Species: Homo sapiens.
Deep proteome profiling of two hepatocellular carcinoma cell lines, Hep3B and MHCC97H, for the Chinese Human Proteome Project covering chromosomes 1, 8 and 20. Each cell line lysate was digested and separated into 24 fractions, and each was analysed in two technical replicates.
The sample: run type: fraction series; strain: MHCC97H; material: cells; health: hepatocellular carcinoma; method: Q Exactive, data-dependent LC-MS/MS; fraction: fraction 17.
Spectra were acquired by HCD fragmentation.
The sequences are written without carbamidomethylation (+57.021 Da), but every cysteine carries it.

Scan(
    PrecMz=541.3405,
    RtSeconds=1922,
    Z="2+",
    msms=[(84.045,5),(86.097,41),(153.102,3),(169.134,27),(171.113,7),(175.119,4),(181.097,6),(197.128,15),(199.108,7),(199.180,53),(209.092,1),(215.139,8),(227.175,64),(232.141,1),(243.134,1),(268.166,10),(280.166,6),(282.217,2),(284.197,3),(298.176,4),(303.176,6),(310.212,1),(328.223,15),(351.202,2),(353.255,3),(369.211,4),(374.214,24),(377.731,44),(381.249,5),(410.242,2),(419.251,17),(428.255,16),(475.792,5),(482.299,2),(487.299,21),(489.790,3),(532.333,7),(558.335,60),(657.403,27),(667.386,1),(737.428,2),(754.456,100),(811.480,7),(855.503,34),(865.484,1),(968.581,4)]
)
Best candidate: LLTPVAIAAGR
Estimated probability: 99%
Mods: none; Chemical formula: C49H88N14O13; Calculated mass: 1080.6655 Da; Error: +0.8 ppm; Share of listed intensity explained: 95%; Bonds covered: 10 of 10; Protein: Glutathione reductase, mitochondrial (GSR, P00390); Protein positions: 381-391; Species: Homo sapiens; Order not shown by the fragments: none
Ions assigned: 86.097 [L/I immonium]; 169.134 [int(PV-CO)]; 171.113 [int(VA)]; 175.119 [y1+]; 181.097 [int(TP-H2O)]; 197.128 [int(PV)]; 199.108 [int(TP)]; 199.180 [a2+]; 215.139 [int(LT)]; 227.175 [b2+]; 232.141 [y2+]; 268.166 [int(PVA)]; 280.166 [int(TPV-H2O)]; 284.197 [int(VAI)]; 298.176 [int(TPV)]; 303.176 [y3+]; 310.212 [b3-H2O+]; 328.223 [b3+]; 369.211 [int(TPVA)]; 374.214 [y4+]; 377.731 [y8++]; 381.249 [int(PVAI)]; 419.251 [y9-H2O++]; 428.255 [y9++]; 475.792 [y10-H2O++]; 487.299 [y5+]; 532.333 [precursor-H2O++]; 558.335 [y6+]; 657.403 [y7+]; 737.428 [y8-NH3+]; 754.456 [y8+]; 855.503 [y9+]; 968.581 [y10+]